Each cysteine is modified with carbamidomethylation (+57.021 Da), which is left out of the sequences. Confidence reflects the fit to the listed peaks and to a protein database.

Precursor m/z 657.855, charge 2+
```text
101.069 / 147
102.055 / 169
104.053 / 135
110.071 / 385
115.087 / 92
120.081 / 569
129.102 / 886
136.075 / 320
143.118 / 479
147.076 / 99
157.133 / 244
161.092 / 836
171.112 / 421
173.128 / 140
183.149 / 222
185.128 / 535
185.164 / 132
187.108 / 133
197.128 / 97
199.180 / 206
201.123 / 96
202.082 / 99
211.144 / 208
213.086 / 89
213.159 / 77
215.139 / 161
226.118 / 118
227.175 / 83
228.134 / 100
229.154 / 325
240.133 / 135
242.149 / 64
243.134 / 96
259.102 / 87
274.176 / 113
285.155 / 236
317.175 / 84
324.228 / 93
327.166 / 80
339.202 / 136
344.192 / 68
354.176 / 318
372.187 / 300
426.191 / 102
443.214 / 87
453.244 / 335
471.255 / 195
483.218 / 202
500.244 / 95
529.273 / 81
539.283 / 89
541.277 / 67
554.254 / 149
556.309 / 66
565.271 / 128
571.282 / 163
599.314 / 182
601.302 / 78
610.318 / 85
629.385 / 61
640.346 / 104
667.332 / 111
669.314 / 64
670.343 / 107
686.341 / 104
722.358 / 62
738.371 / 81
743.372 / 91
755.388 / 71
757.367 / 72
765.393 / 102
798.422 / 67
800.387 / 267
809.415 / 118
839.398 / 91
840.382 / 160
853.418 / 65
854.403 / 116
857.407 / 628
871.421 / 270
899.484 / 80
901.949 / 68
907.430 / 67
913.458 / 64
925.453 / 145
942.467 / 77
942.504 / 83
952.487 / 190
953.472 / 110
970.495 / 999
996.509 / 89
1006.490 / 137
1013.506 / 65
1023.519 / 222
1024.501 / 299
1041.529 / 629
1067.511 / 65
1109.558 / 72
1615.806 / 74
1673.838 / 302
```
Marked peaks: 161.092 is y2, 274.176 is y3, 171.112 is b2, 285.155 is b3, 372.187 is b4, 471.255 is b5, 599.314 is b6, 686.341 is b7, 743.372 is b8, 857.407 is b9, 970.495 is b10, 1041.529 is b11, 354.176 is b4-H2O, 453.244 is b5-H2O, 669.314 is b7-NH3, 839.398 is b9-H2O, 840.382 is b9-NH3, 952.487 is b10-H2O, 953.472 is b10-NH3, 1023.519 is b11-H2O, 1024.501 is b11-NH3, 143.118 is a2, 344.192 is a4, 942.504 is a10, 259.102 is internal-SGN, 101.069 is imm(Q)
Leading candidate: AVNSVQSGNLALAA
Match confidence: 0.99
Lower-ranked matches: none
Monoisotopic mass: 1313.6939 Da | Cleavages seen: 11 of 13 | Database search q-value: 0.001 | Species: Mus musculus | Measured neutral mass: 1313.695 Da | Residues the ladder does not order: A1-V2

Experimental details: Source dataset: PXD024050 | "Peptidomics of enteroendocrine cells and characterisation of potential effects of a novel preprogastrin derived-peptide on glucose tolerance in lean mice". This one is from Mus musculus. Keep in mind that nobody digested this sample with a protease before measuring it. Spectra were acquired on Q Exactive.